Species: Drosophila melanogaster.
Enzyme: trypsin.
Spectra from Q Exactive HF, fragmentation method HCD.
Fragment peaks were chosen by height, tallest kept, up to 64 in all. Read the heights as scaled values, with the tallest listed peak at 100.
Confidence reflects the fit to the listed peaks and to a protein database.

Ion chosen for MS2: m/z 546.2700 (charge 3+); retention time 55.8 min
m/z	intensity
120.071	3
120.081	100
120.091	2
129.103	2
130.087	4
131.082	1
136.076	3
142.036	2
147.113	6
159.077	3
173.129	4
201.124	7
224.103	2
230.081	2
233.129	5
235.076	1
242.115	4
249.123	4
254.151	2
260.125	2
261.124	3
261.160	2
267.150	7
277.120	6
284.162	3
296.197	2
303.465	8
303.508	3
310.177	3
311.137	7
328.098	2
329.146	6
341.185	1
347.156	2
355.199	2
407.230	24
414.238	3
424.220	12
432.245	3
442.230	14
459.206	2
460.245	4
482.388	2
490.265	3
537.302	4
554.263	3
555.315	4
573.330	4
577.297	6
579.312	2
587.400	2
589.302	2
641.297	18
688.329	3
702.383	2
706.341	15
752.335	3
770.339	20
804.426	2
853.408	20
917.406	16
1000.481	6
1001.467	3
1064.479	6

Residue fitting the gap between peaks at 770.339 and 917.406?
The interval measures 147.067 and matches phenylalanine (F), residue mass 147.068.

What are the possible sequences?
ISATSIFFESM(ox)PYK
Confidence: 99%
Alternative assignments: nothing close

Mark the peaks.
mz,ion
147.113,y1
310.177,y2
407.230,y3
554.263,y4
641.297,y5
770.339,y6
917.406,y7
459.206,y7++
1064.479,y8
201.124,b2
460.245,b5
573.330,b6
129.103,y1-H2O
130.087,y1-NH3
490.265,y4-CH4SO
577.297,y5-CH4SO
706.341,y6-CH4SO
752.335,y6-H2O
853.408,y7-CH4SO
1000.481,y8-CH4SO
254.151,b3-H2O
355.199,b4-H2O
442.230,b5-H2O
555.315,b6-H2O
702.383,b7-H2O
173.129,a2
432.245,a5
131.082,int. SA-CO
159.077,int. SA
233.129,int. PY-CO
235.076,int. SM(ox)
242.115,int. SAT-H2O
249.123,int. FE-CO
260.125,int. SAT
261.124,int. PY
261.160,int. IF
277.120,int. FE
347.156,int. SATS
120.081,F immonium
136.076,Y immonium

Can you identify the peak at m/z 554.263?
The signal at m/z 554.263 is annotated y4: the last 4 residues (MPYK), charge 1+.